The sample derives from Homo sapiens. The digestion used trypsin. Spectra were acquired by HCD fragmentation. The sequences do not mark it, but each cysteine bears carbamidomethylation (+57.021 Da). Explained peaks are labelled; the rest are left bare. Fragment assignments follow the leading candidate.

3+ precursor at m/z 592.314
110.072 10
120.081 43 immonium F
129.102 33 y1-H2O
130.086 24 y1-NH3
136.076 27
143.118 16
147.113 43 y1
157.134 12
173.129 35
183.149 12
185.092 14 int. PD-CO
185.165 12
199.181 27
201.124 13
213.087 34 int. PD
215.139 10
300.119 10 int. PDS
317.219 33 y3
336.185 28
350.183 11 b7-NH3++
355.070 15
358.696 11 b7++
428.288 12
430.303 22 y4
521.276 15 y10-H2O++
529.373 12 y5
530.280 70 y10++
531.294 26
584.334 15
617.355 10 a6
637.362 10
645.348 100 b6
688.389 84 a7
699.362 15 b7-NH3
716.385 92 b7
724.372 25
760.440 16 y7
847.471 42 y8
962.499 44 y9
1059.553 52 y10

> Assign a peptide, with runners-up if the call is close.
GRVFANAPDSACVIGLK (confident, 99%)